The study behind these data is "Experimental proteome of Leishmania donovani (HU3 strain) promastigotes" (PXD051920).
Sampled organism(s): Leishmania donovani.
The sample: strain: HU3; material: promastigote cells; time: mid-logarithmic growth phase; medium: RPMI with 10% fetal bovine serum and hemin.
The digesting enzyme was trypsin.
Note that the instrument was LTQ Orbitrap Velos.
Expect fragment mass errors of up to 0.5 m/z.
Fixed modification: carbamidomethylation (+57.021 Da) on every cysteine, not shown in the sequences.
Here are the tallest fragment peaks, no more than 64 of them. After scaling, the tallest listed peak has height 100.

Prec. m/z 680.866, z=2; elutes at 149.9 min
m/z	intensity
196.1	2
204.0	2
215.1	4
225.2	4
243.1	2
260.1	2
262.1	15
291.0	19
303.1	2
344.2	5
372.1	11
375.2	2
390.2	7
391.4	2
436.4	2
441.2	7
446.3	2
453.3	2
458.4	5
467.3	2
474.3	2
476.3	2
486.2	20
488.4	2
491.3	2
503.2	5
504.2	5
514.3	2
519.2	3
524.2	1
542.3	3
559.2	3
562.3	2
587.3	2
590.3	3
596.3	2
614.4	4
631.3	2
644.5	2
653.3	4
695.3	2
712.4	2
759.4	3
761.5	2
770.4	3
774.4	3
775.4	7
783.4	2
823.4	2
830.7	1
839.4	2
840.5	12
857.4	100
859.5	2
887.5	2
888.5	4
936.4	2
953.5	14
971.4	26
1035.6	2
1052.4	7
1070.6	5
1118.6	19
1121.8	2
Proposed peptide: Q(deam)LFNPEQLVSGK
P(correct): 0.99
Share of listed intensity explained: 66%
Observed mass: 1359.717 Da
Order taken from the database: Q1-L2, F3-N4, P5-Q7, L8-V9, G11-K12
Assigned peaks: 204.0 [y(2)] | 291.0 [y(3)] | 503.2 [y(5)] | 857.4 [y(8)] | 1118.6 [y(10)] | 243.1 [b(2)] | 504.2 [b(4)] | 1070.6 [b(9)] | 839.4 [y(8)-H2O] | 840.5 [y(8)-NH3] | 225.2 [b(2)-H2O] | 712.4 [b(6)-H2O] | 1052.4 [b(9)-H2O] | 215.1 [a(2)] | 372.1 [b(3)-H2O or y(4)-H2O] | 486.2 [b(4)-H2O or y(5)-NH3] | 953.5 [b(8)-H2O or y(9)-H2O] | 971.4 [y(9) or b(8)]